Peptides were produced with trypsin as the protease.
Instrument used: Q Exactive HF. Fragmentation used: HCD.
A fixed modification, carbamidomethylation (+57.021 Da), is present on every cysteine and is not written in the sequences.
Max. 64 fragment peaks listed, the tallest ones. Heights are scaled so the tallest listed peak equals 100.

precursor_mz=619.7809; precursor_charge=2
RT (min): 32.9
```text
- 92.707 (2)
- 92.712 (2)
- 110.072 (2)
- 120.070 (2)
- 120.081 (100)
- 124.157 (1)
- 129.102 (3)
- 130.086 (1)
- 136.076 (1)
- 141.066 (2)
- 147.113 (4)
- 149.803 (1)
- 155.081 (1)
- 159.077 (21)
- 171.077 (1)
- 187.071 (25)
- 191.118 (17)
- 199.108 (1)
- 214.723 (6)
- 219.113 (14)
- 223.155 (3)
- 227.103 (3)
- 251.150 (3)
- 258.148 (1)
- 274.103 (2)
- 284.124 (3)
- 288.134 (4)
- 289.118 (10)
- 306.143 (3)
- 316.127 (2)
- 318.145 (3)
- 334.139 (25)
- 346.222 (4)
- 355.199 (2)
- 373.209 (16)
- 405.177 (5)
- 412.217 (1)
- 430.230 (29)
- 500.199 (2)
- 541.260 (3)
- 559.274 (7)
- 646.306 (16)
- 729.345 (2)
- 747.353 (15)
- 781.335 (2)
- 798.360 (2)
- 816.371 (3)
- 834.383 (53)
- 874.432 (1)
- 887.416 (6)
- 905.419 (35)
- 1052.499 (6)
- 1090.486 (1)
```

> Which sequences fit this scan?
DAFASTSEGPEK
Confidence: high
Other contenders: n/a

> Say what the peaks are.
F immonium = 120.081; y1-H2O = 129.102; y1-NH3 = 130.086; y1 = 147.113; int. GP = 155.081; a2 = 159.077; b2 = 187.071; int. AF-CO = 191.118; int. PE-CO = 199.108; int. AF = 219.113; int. PE = 227.103; int. SEG = 274.103; int. EGP = 284.124; a3 = 306.143; b3-H2O = 316.127; b3 = 334.139; y3-H2O = 355.199; y3 = 373.209; b4 = 405.177; y4-H2O = 412.217; y4 = 430.230; y5-H2O = 541.260; y5 = 559.274; y6 = 646.306; y7-H2O = 729.345; y7 = 747.353; y8-H2O = 816.371; y8 = 834.383; y9-H2O = 887.416; y9 = 905.419; y10 = 1052.499

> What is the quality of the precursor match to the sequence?
The computed m/z is 619.7804; the error is therefore +0.8 ppm.